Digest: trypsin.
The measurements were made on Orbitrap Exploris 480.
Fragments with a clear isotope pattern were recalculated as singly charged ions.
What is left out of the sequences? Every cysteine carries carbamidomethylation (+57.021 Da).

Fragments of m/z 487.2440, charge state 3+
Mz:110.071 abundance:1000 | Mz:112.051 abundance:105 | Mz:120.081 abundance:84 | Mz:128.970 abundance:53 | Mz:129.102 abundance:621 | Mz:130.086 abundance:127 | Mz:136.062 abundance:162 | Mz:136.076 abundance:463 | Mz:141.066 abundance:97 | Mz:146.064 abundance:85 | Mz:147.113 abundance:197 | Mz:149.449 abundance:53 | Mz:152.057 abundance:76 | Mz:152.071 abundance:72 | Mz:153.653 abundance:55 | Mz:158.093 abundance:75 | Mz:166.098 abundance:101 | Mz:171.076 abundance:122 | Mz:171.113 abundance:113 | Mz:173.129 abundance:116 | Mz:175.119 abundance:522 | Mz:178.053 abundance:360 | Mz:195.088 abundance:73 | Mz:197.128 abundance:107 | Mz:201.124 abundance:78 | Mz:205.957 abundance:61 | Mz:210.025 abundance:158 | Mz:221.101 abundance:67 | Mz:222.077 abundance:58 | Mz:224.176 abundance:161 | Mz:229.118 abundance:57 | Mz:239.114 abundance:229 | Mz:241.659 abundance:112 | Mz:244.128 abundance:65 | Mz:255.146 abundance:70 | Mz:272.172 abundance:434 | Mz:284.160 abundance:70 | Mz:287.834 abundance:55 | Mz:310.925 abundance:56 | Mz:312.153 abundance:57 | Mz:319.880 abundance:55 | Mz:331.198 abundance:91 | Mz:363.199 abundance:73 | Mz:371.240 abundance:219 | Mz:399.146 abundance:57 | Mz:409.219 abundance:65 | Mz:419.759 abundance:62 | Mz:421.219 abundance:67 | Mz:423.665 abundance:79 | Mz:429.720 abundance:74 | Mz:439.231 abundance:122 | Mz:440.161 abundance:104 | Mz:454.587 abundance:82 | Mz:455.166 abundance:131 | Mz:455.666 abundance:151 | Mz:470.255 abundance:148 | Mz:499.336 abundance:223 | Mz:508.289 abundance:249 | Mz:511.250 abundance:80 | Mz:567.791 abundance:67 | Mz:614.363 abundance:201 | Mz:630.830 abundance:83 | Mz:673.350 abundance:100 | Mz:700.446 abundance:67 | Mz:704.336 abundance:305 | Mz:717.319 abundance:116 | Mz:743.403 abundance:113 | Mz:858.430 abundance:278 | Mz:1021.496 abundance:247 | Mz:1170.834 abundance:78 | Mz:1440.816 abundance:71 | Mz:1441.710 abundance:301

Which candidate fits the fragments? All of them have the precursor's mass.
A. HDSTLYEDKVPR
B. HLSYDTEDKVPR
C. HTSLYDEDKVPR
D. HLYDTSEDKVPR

HTSLYDEDKVPR, option C.

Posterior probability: 0.99
Ion assignments: 110.071 is Imm-H | 136.076 is Imm-Y | 158.093 is y1-NH3 | 173.129 is internal SL-CO | 175.119 is y1 | 197.128 is internal VP | 201.124 is internal SL | 221.101 is b2-H2O | 239.114 is b2 | 241.659 is y4-NH3++ | 244.128 is internal DK | 255.146 is y2-NH3 | 272.172 is y2 | 363.199 is y6-H2O++ | 371.240 is y3 | 421.219 is b4-H2O | 429.720 is y7++ | 439.231 is b4 | 499.336 is y4 | 511.250 is y8++ | 567.791 is y9++ | 614.363 is y5 | 717.319 is b6 | 743.403 is y6 | 858.430 is y7 | 1021.496 is y8